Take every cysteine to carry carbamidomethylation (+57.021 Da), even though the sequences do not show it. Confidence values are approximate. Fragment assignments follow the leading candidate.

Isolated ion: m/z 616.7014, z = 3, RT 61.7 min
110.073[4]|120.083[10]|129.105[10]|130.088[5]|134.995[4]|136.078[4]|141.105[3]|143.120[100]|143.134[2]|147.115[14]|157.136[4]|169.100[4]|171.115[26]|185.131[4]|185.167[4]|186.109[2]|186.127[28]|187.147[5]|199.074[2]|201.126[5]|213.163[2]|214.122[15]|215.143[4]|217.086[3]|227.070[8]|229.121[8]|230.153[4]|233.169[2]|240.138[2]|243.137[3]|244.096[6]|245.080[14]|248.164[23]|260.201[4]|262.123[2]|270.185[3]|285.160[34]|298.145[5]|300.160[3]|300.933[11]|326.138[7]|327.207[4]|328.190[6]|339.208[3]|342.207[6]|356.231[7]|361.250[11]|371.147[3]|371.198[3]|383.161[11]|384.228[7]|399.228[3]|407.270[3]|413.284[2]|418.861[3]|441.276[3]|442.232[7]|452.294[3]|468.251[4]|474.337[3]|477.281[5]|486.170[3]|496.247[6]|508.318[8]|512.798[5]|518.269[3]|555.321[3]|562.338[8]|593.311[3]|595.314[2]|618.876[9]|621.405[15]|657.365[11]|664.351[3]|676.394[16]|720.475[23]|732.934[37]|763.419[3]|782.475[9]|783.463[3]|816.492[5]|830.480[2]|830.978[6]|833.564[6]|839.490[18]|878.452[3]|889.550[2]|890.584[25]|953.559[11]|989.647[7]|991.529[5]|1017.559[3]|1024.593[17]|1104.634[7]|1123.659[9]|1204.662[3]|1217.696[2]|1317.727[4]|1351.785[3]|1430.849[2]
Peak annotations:
| m/z | ion |
|---|---|
| 147.12 | y(1) +K |
| 248.16 | y(2) +T |
| 361.25 | y(3) +I |
| 474.34 | y(4) +I |
| 816.49 | y(7) +DNL |
| 953.56 | y(8) +H |
| 477.28 | y(8)^2+ |
| 1024.59 | y(9) +A |
| 512.80 | y(9)^2+ |
| 1123.66 | y(10) +V |
| 562.34 | y(10)^2+ |
| 618.88 | y(11)^2+ +I |
| 1351.79 | y(12) +D |
| 676.39 | y(12)^2+ |
| 732.93 | y(13)^2+ +L |
| 782.48 | y(14)^2+ +V |
| 839.49 | y(15)^2+ +N |
| 171.12 | b(2) +GI |
| 285.16 | b(3) +N |
| 384.23 | b(4) +V |
| 129.11 | y(1)-H2O |
| 130.09 | y(1)-NH3 |
| 230.15 | y(2)-H2O |
| 830.48 | y(15)-H2O^2+ |
| 830.98 | y(15)-NH3^2+ |
| 595.31 | b(6)-NH3 |
| 143.12 | a(2) |
| 356.23 | a(4) |
| 185.17 | int(VL-CO) |
| 186.13 | int(NV-CO) |
| 187.15 | int(IT-CO) |
| 201.13 | int(LD-CO) |
| 213.16 | int(VL) |
| 214.12 | int(NV) |
| 215.14 | int(IT) |
| 229.12 | int(LD) |
| 327.21 | int(INV) |
| 328.19 | int(VLD) |
| 342.21 | int(LDI) |
| 399.23 | int(DIVA) |
| 441.28 | int(VLDI) |
| 110.07 | immonium H |
Assignment: GINVLDIVAHDNLIITK (secure)
Modifications: none
Molecular formula: C83H142N22O25
Calculated monoisotopic mass: 1847.0516 Da
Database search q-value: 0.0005
From protein: Large ribosomal subunit protein uL4 (rplD, A0A1D2KCZ3)
Species: Brochothrix thermosphacta
Neutral mass: 1847.082 Da

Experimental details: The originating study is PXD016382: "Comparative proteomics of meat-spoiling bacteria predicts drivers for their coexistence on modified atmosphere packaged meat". The sample: material: bacterial cells; medium: meat simulation medium; time: exponential growth phase. Digestion of the proteins employed trypsin. Fragmentation: HCD; instrument: Q Exactive HF-X.